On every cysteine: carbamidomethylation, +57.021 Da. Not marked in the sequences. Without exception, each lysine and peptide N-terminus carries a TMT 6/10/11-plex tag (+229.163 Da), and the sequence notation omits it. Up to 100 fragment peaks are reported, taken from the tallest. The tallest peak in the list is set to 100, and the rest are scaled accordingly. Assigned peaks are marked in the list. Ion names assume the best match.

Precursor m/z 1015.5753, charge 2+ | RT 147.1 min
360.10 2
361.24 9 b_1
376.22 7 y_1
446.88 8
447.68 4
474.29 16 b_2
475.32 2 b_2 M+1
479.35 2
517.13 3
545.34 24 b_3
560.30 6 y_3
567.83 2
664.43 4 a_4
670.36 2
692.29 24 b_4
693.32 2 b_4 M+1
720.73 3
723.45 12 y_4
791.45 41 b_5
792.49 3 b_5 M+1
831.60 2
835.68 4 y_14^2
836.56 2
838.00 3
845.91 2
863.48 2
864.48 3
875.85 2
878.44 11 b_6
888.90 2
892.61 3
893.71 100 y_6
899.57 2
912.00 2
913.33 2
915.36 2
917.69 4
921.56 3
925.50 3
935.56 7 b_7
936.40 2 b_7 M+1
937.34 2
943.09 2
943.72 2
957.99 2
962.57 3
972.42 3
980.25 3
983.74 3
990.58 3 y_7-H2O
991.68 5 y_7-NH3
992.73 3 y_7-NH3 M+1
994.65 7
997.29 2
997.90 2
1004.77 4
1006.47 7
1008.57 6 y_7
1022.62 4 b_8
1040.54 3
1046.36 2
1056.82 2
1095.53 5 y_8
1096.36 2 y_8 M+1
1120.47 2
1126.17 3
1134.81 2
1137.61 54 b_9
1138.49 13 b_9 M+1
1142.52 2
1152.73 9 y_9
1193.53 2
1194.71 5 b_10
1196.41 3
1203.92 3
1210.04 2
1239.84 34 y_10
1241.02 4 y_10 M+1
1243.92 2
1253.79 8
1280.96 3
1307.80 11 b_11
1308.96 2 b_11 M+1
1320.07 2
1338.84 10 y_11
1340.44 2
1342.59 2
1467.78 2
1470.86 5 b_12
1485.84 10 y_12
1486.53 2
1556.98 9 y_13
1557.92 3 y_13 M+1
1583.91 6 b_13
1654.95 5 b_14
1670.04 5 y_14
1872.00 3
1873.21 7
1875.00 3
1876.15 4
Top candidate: MLAFVSGSN(+0.98)GIYLAK [almost certain]
PTMs: deamidation on N9 | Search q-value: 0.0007 | Organism: Paratrimastix pyriformis

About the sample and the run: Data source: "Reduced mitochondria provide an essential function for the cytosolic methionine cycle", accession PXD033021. Sample source (organism): Paratrimastix pyriformis. Peptides were produced with trypsin as the protease. Measured on Orbitrap Fusion (CID). Fragments were measured at unit resolution, so match them within 0.5 m/z.